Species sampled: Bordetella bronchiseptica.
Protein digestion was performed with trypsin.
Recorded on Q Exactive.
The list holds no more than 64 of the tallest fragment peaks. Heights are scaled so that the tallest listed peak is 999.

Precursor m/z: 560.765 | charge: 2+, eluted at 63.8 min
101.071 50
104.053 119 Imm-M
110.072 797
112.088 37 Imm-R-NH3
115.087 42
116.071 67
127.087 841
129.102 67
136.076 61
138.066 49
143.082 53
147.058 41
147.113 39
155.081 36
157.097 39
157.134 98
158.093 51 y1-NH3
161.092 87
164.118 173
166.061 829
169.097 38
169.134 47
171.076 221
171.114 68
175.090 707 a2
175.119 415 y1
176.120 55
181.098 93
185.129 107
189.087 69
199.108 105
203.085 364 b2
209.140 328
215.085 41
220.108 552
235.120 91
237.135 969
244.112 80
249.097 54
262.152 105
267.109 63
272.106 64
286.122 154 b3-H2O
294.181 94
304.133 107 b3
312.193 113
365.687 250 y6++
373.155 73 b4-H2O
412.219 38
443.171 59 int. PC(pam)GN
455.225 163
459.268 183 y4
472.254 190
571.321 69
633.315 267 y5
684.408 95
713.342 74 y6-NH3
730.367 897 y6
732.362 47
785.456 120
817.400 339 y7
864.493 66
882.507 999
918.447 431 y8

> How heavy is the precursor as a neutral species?
Result 1119.515 Da; calc: (m/z − 1.00728) × 2.

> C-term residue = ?
Arginine [R].

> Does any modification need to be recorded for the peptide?
Yes, specifically propionamide on C6.

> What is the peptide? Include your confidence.
  AMTSPC(pam)GNIR: 90%

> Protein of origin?
4-hydroxyphenylpyruvate dioxygenase (hppD, A0ABR4RI68), residues 219 to 228.

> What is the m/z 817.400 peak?
The m/z 817.400 peak is y7, meaning the last 7 residues (SPCGNIR), charge 1+.

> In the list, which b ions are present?
b2 and b3.

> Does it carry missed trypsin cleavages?
No missed sites.